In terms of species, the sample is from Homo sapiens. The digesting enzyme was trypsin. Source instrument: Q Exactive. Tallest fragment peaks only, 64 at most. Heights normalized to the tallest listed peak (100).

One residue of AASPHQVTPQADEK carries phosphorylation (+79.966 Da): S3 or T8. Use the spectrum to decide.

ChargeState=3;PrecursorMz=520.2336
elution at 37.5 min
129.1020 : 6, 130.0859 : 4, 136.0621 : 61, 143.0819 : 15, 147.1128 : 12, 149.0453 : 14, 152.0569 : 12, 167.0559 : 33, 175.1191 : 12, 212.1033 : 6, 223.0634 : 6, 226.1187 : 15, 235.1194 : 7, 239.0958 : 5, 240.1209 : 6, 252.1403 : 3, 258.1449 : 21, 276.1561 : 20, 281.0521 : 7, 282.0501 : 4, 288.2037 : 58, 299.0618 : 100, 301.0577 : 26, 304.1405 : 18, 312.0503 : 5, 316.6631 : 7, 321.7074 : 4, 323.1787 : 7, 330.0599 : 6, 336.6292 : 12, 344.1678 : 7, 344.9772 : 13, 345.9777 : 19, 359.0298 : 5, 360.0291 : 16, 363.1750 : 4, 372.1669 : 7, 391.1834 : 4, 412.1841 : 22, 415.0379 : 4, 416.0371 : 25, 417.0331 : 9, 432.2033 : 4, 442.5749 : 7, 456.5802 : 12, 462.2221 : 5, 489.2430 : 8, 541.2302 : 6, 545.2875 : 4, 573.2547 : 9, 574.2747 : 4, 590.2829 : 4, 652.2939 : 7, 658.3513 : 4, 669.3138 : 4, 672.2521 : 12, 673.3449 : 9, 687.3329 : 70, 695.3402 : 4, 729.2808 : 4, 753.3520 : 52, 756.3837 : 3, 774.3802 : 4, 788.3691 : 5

The site is S3, and the peptide is written AAS[+79.9663]PHQVTPQADEK. b6^2 at 336.6292 and b6 at 672.2521: consistent with S3, not with T8.

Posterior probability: 0.99
Fragment matches: 687.33 y6; 412.18 internal PQAD; 258.14 y2-H2O; 276.16 y2; 143.08 b2; 336.63 b6^2; 147.11 y1; 672.25 b6; 573.25 y5-NH3; 673.34 b7-H3PO4; 344.17 y6^2; 129.10 y1-H2O; 541.23 internal PQADE; 212.10 b3-H3PO4; 462.22 y4; 130.09 y1-NH3; 391.18 y3; 590.28 y5; 695.34 y13-H3PO4^2; 574.27 b6-H3PO4